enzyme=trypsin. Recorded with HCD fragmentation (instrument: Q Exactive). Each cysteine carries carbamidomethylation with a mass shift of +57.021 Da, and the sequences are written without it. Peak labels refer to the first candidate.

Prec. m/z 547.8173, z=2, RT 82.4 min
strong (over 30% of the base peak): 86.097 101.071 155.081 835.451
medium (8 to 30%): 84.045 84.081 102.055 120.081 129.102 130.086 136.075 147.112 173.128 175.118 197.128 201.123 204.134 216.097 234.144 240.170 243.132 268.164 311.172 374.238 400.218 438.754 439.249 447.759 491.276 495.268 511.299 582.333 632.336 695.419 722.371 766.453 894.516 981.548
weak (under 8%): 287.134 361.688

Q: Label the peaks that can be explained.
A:
147.112 → y1 +K
204.134 → y2 +G
374.238 → y4 +GI
511.299 → y5 +H
582.333 → y6 +A
695.419 → y7 +I
766.453 → y8 +A
894.516 → y9 +Q
447.759 → y9++
981.548 → y10 +S
491.276 → y10++
201.123 → b2 +IS
400.218 → b4 +QA
129.102 → y1-H2O
130.086 → y1-NH3
439.249 → y9-NH3++
311.172 → b3-H2O
173.128 → a2
216.097 → int. SQ
287.134 → int. SQA
84.045 → Q-NH3 immonium
84.081 → K-NH3 immonium
86.097 → L/I immonium
101.071 → Q immonium

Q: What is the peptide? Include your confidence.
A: ISQAIAHGIGK - 99%

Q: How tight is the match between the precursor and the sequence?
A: Calculation gives m/z 547.8195, hence an error of -4.0 ppm.

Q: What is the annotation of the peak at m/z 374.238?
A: The peak at m/z 374.238 belongs to y4, i.e. the last 4 residues (GIGK), charge 1+.

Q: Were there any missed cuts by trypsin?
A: None were missed.